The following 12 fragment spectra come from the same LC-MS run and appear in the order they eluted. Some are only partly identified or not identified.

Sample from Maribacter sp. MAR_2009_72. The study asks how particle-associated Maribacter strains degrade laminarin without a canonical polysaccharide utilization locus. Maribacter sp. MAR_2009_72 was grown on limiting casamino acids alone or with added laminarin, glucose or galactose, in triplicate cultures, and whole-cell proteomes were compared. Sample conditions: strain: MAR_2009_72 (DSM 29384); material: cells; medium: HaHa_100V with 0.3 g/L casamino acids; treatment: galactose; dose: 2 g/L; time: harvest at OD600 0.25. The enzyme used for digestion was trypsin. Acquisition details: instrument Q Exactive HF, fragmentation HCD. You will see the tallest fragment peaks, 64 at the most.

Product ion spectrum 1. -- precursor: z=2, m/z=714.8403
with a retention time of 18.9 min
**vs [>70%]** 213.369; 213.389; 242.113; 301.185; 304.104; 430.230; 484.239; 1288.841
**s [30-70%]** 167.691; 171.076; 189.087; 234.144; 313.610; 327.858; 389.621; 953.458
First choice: STASQNQNLSYSK at M+1, 0.90
Fragment assignments: b3-H2O (242.113); y4 (484.239); y2 (234.144); b2 (189.087); b2-H2O (171.076); y8 (953.458)

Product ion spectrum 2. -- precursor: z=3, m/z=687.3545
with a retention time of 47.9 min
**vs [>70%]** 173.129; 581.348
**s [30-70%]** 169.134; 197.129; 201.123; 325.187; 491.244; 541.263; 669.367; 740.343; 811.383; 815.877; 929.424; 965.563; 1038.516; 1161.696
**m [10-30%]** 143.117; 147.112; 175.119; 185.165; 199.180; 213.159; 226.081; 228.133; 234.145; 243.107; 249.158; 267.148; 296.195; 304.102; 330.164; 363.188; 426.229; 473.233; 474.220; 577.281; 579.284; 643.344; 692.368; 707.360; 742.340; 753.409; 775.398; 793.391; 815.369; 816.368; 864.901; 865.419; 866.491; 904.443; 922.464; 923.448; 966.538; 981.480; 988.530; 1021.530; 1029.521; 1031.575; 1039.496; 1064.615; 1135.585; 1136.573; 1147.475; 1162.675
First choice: LVHDNLTEVGGIAYTAEEK at M+1, 0.99
Fragment assignments: y7 (811.383); y6 (740.343); y9 2+ (491.244); y10 (1038.516); b8 (922.464); y1 (147.112); b11 (1135.585); a2 (185.165); y5 (577.281); internal TEV (330.164); b5 (579.284); internal GGI (228.133); b8-H2O (904.443); y9 (981.480); b2 (213.159); b7-H2O (775.398); b9 (1021.530); b6 (692.368)

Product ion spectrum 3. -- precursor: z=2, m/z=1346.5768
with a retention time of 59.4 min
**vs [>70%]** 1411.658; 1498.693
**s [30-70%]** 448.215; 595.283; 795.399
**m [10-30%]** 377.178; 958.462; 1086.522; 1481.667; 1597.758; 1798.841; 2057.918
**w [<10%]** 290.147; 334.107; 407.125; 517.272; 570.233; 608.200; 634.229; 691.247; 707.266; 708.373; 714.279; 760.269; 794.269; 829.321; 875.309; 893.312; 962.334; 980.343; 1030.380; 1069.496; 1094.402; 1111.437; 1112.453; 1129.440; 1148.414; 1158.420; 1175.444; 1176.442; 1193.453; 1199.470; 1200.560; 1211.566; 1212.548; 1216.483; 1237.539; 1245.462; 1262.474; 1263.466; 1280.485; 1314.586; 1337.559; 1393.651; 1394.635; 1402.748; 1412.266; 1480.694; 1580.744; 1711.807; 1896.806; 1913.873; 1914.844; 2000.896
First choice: GGWGEM[Oxidation]GSDSNVSPNNQYSLFASDR at M+1, 0.99
Fragment assignments: y12 (1411.658); y13 (1498.693); y5 (595.283); y7 (795.399); y4 (448.215); y8 (958.462); y3 (377.178); y14 (1597.758); y13-NH3 (1481.667); y16 (1798.841); y19 (2057.918); y9 (1086.522); y6 (708.373); b12 (1193.453); y12-NH3 (1394.635); y10 (1200.560); y15 (1711.807); b13 (1280.485); y17 (1913.873); y13-H2O (1480.694); b9 (893.312); b12-H2O 13C (1176.442); b6-CH4SO (570.233); b6 (634.229); y2 (290.147); b13-NH3 (1263.466); b10-H2O (962.334); b13-H2O (1262.474); internal M[Oxidation]GSD (407.125); b12-H2O (1175.444); b10 (980.343); b8-H2O (760.269); y18 (2000.896); y12-H2O (1393.651); precursor-NH3 2+ (1337.559); b13-CH4SO (1216.483); b7 (691.247); y9-NH3 (1069.496); b11-CH4SO (1030.380); y14-NH3 (1580.744); internal GEM[Oxidation] (334.107)

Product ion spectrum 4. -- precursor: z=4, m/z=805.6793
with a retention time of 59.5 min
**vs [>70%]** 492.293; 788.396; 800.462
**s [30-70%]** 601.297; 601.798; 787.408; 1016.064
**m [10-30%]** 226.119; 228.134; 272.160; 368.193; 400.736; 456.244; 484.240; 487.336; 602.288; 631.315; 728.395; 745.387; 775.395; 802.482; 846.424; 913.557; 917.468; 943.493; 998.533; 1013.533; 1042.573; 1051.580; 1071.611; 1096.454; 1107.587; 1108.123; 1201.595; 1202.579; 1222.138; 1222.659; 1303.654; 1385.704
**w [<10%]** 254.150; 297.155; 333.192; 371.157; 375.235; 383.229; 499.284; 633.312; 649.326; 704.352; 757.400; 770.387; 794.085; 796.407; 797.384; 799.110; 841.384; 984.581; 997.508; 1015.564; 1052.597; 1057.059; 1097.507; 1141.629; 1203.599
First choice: NLSALLYTQTSPGRGETGADISAIPTDAIKR at M+3, 0.45 or NLSALLYTQ[Deamidated]TSPGRGETGADISAIPTDAIKR at M+2, 0.15
The 1 Da shift has two readings: isotope or deamidation.
Fragment assignments (best match): y7 (800.462); b2 (228.134); y10 (1071.611); y7 2+ (400.736); y8 (913.557); y4 (487.336); b4-H2O (368.193); b3-H2O (297.155); y9 (984.581); b5 (499.284)

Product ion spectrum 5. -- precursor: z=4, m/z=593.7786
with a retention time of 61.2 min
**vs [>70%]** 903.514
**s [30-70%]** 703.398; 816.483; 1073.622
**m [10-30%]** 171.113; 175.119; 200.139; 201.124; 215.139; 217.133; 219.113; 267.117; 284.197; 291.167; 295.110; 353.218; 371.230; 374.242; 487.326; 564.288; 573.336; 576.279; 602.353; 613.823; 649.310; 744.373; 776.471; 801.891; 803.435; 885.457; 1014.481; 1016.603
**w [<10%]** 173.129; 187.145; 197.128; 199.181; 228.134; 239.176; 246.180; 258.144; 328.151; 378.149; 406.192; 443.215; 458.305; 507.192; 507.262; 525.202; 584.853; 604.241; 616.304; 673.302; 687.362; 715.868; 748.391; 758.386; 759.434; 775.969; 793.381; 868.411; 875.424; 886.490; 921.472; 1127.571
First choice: YMTEPFDGGFVIEHVKDDSGK at M+1, 0.99
Fragment assignments: y15 2+ (801.891); y10 2+ (564.288); a2 (267.117); y11 2+ (613.823); y3 (291.167); y14 2+ (744.373); y9 (1014.481); y6 (649.310); b2 (295.110); y10 (1127.571); y13 2+ (715.868); y7 (748.391); y17 3+ (616.304); y8-NH3 (868.411); b5-H2O (604.241); internal TEP (328.151); y15-NH3 2+ (793.381); b3-H2O (378.149); y4 (406.192); y12 2+ (687.362); y16 2+ (875.424); b4-H2O (507.192); b4 (525.202)

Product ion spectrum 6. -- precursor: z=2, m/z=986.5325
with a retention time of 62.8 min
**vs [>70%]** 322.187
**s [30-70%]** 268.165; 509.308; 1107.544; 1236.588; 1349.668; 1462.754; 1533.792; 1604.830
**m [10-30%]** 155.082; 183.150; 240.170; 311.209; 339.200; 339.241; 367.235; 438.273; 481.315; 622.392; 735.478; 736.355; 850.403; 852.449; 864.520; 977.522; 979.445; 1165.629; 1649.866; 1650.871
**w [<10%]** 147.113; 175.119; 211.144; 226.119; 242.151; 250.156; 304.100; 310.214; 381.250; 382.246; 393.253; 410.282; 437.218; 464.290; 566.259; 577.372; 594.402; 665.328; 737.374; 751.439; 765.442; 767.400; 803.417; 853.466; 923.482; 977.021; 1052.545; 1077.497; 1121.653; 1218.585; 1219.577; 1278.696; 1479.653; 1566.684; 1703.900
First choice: GPIVAAILEKENAVEDFR at M+1, 0.99
Fragment assignments: y2 (322.187); y11 (1349.668); y10 (1236.588); b6 (509.308); y9 (1107.544); y14 (1604.830); y12 (1462.754); b3 (268.165); y13 (1533.792); b7 (622.392); y8 (979.445); b4 (367.235); b2 (155.082); b5 (438.273); a4 (339.241); y7 (850.403); y6 (736.355); a6 (481.315); b16 13C (1650.871); precursor-NH3 2+ (977.522); a3 (240.170); b16 (1649.866); b9 (864.520); internal PI-CO (183.150); y15 2+ (852.449); b8 (735.478); y1 (175.119); y15 (1703.900); y3 (437.218); a7 (594.402); precursor-H2O 2+ (977.021); internal PI (211.144); internal PIV (310.214); internal PIVA (381.250); y13 2+ (767.400); internal VAA (242.151); b11 (1121.653); y5 (665.328); y4 (566.259); y10-H2O (1218.585); b3-H2O (250.156)

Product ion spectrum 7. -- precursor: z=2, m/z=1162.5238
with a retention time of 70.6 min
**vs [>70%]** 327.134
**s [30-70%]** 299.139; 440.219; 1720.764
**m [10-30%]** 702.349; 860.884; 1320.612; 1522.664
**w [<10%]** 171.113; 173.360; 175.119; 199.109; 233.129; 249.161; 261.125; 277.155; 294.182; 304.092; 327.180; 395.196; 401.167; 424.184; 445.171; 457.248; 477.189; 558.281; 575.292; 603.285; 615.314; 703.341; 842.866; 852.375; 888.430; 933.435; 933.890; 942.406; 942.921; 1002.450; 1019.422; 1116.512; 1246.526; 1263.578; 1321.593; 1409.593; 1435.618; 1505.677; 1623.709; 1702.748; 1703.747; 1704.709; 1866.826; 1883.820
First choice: YYIYPTSDGFNNWSGTYFK at M+1, 0.99
Fragment assignments: b2 (327.134); a2 (299.139); y15 (1720.764); b3 (440.219); y11 (1320.612); y15 2+ (860.884); y6 (702.349); y13 (1522.664); b7 (888.430); b11 (1321.593); y15-NH3 (1703.747); y2-NH3 (277.155); y9 (1116.512); y16 2+ (942.406); y16 (1883.820); y2 (294.182); y14 (1623.709); y5 (615.314); internal PTSD (401.167); b12 (1435.618); y15-H2O (1702.748); internal PT-CO (171.113); internal YP (261.125); y15-NH3 2+ (852.375); y3 (457.248); y10 (1263.578); b16 (1866.826); internal YP-CO (233.129); y16-NH3 2+ (933.890); internal PT (199.109); b4 (603.285)

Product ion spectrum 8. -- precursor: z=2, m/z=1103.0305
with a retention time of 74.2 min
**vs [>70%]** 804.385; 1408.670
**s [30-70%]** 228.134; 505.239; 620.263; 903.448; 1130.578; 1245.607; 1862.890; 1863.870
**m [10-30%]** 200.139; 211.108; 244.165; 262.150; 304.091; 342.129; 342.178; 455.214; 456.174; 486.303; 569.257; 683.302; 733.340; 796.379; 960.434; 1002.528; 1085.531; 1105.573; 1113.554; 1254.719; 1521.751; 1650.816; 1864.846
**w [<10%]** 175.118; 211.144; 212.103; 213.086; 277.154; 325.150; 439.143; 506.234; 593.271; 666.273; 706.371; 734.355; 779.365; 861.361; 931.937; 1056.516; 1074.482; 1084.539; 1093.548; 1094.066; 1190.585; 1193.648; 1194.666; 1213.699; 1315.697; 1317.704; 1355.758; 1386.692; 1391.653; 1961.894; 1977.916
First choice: NLNPDEIYDQVVAIDNESR at M+1, 0.99
Fragment assignments: y12 (1408.670); y7 (804.385); y5 (620.263); y16 (1862.890); b2 (228.134); y8 (903.448); y11 (1245.607); y10 (1130.578); y4 (505.239); y13 (1521.751); y6 (733.340); internal PDE (342.129); b3 (342.178); a2 (200.139); y9 (1002.528); internal PDEI (455.214); y2 (262.150); internal NPDE (456.174); b2-NH3 (211.108); b7 (796.379); y10-NH3 (1113.554); b6 (683.302); y14 (1650.816); b7-NH3 (779.365); y1 (175.118); b6-NH3 (666.273); y16 2+ (931.937); internal NP (212.103); internal PD (213.086); b3-NH3 (325.150); internal IY (277.154); y12-NH3 (1391.653); b9 (1074.482)

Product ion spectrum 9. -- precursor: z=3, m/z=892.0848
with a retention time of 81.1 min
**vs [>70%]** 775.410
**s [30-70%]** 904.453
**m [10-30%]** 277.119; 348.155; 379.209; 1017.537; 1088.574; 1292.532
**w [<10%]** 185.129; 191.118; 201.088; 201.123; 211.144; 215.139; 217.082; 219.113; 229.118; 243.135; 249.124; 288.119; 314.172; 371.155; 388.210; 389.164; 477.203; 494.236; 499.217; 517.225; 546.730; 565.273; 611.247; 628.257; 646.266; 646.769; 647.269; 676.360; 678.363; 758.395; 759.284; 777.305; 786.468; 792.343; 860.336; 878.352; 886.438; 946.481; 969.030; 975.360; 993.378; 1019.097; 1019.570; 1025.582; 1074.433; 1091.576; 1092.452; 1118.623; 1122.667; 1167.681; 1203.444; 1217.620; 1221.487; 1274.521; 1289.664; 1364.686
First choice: TDATQEM[Oxidation]TDVEAFEALEPIADGFR at M+2, 0.90
Fragment assignments: y7 (775.410); y8 (904.453); y3 (379.209); y9 (1017.537); y10 (1088.574); internal FE (277.119); internal EAF (348.155); y5 (565.273); y11 (1217.620); y7 2+ (388.210); b6 13C (647.269); b6 (646.266); y8-H2O (886.438); internal AF (219.113); b2 (217.082); b5 (517.225); internal VE-CO (201.123); y4 (494.236); internal LE (243.135); y6 (678.363); internal AL (185.129); y12 (1364.686); b3 (288.119); internal AF-CO (191.118); internal EA (201.088); b4 (389.164); internal VE (229.118); b6-H2O (628.257); internal LE-CO (215.139); internal PI (211.144); b4-H2O (371.155); b5-H2O (499.217); internal EAL (314.172); internal FE-CO (249.124)

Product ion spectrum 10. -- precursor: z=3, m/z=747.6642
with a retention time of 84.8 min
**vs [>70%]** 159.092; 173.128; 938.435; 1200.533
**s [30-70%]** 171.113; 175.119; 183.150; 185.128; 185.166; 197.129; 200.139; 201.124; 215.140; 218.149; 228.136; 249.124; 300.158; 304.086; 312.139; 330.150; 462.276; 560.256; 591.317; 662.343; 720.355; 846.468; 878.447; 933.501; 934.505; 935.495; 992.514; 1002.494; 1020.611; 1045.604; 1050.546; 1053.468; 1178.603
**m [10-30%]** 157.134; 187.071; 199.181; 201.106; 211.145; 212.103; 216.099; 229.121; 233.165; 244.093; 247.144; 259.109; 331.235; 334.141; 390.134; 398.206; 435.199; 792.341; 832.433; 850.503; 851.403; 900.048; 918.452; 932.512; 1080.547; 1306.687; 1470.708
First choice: EFGFPMTMVFDSMEEMIAK at M+1, 0.99
Fragment assignments: y10 (1200.533); y8 (938.435); y6 (720.355); internal PMT-H2O (312.139); y9 (1053.468); y2-NH3 (201.124); y2 (218.149); y2-H2O (200.139); a2 (249.124); internal PMT (330.150); y5 (591.317); b5-H2O (560.256); y4 (462.276); b3 (334.141); b7-H2O (792.341); y3 (331.235); internal MEE (390.134); b2-H2O (259.109); y7 (851.403)

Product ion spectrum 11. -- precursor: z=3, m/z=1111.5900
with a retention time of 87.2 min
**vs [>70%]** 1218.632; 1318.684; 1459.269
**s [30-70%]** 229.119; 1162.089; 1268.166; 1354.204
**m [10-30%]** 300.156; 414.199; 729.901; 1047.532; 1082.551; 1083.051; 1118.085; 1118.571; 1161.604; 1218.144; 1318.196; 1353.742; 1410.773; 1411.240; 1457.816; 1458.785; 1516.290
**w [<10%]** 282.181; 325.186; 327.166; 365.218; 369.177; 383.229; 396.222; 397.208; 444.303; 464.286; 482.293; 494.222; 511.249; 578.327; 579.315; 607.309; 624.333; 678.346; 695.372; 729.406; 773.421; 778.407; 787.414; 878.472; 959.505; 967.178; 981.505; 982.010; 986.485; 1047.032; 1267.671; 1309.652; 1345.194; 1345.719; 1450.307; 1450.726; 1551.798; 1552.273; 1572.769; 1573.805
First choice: DIANPLATVLSAAMLFEDLELVTEAEEIRR at M+3, 0.99
Fragment assignments: y22 2+ 13C (1268.166); b2 (229.119); y21 2+ (1218.144); y20 2+ (1161.604); y26 2+ (1458.785); b3 (300.156); y18 2+ 13C (1083.051); y23 2+ (1318.196); y12 (1457.816); y18 2+ (1082.551); y17 2+ 13C (1047.532); b4 (414.199); y19 2+ (1118.085); y22 2+ (1267.671); internal PLA (282.181); b6-NH3 (607.309); y12 2+ (729.406); b5-NH3 (494.222); b5 (511.249); y23-NH3 2+ (1309.652); y16 2+ 13C (982.010); b7-NH3 (678.346); y6 (773.421); b8-H2O (778.407); b7 (695.372); y24-NH3 2+ (1345.194); y17 2+ (1047.032); b6 (624.333); internal PLAT (383.229); y3 (444.303); b9-NH3 (878.472); y16 2+ (981.505); internal IANP (396.222); y8-NH3 (986.485); internal NPL (325.186)

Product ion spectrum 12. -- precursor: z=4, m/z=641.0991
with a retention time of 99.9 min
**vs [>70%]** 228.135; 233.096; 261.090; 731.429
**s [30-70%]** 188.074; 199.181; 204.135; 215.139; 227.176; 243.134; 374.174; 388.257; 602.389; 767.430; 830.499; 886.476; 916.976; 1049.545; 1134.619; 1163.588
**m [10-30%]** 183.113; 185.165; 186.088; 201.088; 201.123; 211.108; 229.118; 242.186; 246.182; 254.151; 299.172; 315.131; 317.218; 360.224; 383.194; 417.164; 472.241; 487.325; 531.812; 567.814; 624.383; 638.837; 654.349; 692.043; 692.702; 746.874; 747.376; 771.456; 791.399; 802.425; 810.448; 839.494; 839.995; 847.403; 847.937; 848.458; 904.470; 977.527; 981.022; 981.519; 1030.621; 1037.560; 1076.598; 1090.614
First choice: MELILKEDVQNLGFKDDIVNVK at M+1, 0.90
Fragment assignments: a2 (233.096); b2 (261.090); y20 3+ (767.430); y16 2+ (916.976); y10 (1134.619); b3 (374.174); y7 (802.425); y17 2+ 13C (981.519); y18 3+ (692.043); y17 3+ (654.349); y18 2+ (1037.560); y3 (360.224); y17 2+ (981.022); internal KEDV (472.241); y21 3+ (810.448); y2 (246.182); y10 2+ (567.814)